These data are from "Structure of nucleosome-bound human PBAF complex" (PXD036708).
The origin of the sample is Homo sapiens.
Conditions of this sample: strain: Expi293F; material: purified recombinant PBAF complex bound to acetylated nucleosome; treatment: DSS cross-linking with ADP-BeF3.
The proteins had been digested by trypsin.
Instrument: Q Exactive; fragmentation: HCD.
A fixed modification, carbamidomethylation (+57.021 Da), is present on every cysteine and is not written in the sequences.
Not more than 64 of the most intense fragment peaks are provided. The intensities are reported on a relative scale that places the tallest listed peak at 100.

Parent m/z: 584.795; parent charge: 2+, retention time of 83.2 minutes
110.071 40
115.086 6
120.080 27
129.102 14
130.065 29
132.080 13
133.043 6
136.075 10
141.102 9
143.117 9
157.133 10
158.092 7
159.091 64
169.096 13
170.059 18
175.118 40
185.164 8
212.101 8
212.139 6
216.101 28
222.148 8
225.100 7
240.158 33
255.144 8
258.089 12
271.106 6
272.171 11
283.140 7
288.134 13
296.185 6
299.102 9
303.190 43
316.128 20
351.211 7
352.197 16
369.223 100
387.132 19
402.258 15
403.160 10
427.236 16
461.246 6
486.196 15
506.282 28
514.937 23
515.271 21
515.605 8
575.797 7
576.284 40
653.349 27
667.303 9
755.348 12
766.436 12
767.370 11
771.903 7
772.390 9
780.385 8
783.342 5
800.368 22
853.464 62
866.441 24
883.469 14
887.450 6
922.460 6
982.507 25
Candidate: WESLFHPPR
Match probability: 99%
Competing matches: none
Mods: none | Molecular formula: C56H77N15O13 | Monoisotopic mass: 1167.5825 Da | Share of listed intensity explained: 53% | Backbone bonds with an ion: 8 of 8 | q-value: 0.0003 | Taxon: Homo sapiens | Observed mass: 1167.575 Da | Cleavage: one end was not made by the enzyme | Residues whose order the peaks leave open: none
Annotated peaks: 369.223 is y3 | 159.091 is imm. W | 853.464 is y7 | 110.071 is imm. H | 175.118 is y1 | 576.284 is p-NH3²⁺ | 506.282 is y4 | 120.080 is imm. F | 653.349 is y5 | 982.507 is y8 | 800.368 is b6 | 316.128 is b2 | 352.197 is y3-NH3 | 427.236 is y7²⁺ | 288.134 is a2 | 766.436 is y6 | 272.171 is y2 | 403.160 is b3 | 255.144 is y2-NH3 | 575.797 is p-H2O²⁺ | 351.211 is y3-H2O | 158.092 is y1-NH3